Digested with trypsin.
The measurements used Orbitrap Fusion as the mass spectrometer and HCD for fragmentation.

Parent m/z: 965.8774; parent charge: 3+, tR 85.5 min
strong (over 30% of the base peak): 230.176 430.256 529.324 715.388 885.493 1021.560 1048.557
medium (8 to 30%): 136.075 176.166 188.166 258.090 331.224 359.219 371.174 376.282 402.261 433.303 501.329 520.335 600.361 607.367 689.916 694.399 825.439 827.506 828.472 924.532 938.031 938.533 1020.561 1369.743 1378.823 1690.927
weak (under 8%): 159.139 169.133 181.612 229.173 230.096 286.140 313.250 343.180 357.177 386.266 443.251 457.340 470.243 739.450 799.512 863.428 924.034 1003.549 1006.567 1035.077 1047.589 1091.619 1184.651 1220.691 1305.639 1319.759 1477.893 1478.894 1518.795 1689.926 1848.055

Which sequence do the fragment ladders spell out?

With a charge of 3+, the precursor at m/z 965.8774 amounts to 2894.610 Da as a neutral molecule.

Starting from water plus a proton (19.018), the y series reads from the C-terminus:
y1 376.282: +357.264 = K(+229.16)
y2 433.303: +57.021 = G
y3 520.335: +87.032 = S
y4 607.367: +87.032 = S
y5 694.399: +87.032 = S
y6 825.439: +131.040 = M
y8 1021.560: +196.121 = a gap that fits P + V (order open)
y9 1378.823: +357.263 = K(+229.16)
y10 1477.893: +99.070 = V
y? 1848.055: +370.162 = an open gap
Going from the last y ion to the whole peptide (MH+): 1047.56 = an open gap

b series (read from the N-terminus; start 1.007, a proton):
b1 359.219: +358.212 = E with the terminal +229.16
b2 430.256: +71.037 = A
b3 529.324: +99.068 = V
b4 600.361: +71.037 = A
b5 715.388: +115.027 = D
b6 828.472: +113.084 = L/I
b7 885.493: +57.021 = G
b8 1048.557: +163.064 = Y
b10 1305.639: +257.082 = a gap that fits C(+57.02) + P, or E + Q (order open)

Given the precursor mass, the b ion at 1305.639 and the y ion at 1477.893 break bonds that are 113.09 apart: L/I

What the steps support is [TMT6plex]-EAVADLGY[257.082]LVK[TMT6plex][196.121]MSSSGK[TMT6plex]; they leave the rest open. Leu and Ile weigh the same, so both are written L.

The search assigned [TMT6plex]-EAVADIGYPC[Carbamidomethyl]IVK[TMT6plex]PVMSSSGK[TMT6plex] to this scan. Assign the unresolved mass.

The gap of 257.082 is PC[Carbamidomethyl], calculated 257.083.
The gap of 196.121 is PV, calculated 196.121.
Its calculated mass is 2894.585 Da, and the precursor gives 2894.610.

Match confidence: 99%
Fragment annotation: 715.39 [b5] | 1021.56 [y8] | 885.49 [b7] | 430.26 [b2] | 529.32 [b3] | 1048.56 [b8] | 359.22 [b1] | 924.53 [y13^2] | 825.44 [y6] | 694.40 [y5] | 258.09 [PC[Carbamidomethyl] internal] | 828.47 [b6] | 938.53 [b13^2+i] | 600.36 [b4] | 1020.56 [a8] | 827.51 [PC[Carbamidomethyl]IVK[TMT6plex] internal] | 331.22 [a1] | 689.92 [y9^2] | 136.08 [immonium Y] | 520.34 [y3] | 501.33 [a3] | 402.26 [a2] | 433.30 [y2] | 376.28 [y1] | 607.37 [y4] | 938.03 [b13^2] | 1378.82 [y9] | 230.10 [PC[Carbamidomethyl]-CO internal] | 739.45 [y10^2] | 1003.55 [y8-H2O] | 1305.64 [b10] | 286.14 [VAD internal] | 1478.89 [y10+i] | 357.18 [AVAD internal] | 457.34 [VK[TMT6plex] internal] | 1477.89 [y10] | 1848.06 [y13]